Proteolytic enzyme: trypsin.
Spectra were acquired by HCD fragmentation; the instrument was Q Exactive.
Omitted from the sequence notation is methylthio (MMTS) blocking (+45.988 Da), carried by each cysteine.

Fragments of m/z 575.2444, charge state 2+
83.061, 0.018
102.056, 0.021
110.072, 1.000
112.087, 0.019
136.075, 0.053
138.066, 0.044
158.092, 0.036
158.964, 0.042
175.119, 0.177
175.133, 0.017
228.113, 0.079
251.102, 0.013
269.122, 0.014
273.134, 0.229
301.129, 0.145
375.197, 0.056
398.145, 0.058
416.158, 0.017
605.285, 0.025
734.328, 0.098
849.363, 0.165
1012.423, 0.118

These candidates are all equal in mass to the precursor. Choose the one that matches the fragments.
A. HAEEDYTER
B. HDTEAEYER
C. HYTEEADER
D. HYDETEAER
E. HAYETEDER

Best fit: D
Match counts for b and y ions: 2 for A, 2 for B, 4 for C, 8 for D and 2 for E.

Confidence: 99%
Fragment annotation: 102.056 immonium E, 110.072 immonium H, 112.087 immonium R-NH3, 136.075 immonium Y, 158.092 y1-NH3+, 175.119 y1+, 273.134 a2+, 301.129 b2+, 375.197 y3+, 398.145 b3-H2O+, 416.158 b3+, 605.285 y5+, 734.328 y6+, 849.363 y7+, 1012.423 y8+